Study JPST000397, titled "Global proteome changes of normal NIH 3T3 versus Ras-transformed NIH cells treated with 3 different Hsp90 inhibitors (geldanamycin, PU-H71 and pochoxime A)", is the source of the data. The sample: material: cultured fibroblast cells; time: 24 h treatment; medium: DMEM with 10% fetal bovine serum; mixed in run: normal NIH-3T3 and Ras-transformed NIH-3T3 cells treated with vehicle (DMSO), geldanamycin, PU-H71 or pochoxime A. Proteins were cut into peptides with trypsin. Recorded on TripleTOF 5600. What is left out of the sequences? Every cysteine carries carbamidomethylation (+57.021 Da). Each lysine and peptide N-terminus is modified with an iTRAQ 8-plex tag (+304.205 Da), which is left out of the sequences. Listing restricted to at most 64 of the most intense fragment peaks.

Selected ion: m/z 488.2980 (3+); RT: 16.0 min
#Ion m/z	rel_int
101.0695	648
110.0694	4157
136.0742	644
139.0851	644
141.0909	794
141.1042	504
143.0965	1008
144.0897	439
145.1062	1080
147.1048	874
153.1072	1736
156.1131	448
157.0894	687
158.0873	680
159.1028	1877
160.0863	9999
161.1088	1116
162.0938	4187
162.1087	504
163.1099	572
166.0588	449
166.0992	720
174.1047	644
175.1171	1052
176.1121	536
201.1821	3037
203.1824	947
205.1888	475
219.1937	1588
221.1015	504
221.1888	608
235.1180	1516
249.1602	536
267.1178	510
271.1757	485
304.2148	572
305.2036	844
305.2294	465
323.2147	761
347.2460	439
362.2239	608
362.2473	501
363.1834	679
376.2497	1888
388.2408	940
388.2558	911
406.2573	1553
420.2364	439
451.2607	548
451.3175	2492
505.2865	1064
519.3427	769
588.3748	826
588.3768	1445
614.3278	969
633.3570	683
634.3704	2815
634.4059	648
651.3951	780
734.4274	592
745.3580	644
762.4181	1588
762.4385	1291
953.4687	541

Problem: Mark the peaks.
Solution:
* 451.3175 = y1
* 588.3768 = y2
* 406.2573 = b1
* 519.3427 = b2
* 634.3704 = b3
* 101.0695 = Q immonium
* 110.0694 = H immonium

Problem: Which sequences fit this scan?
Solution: TIDQIHK (confidence 99%)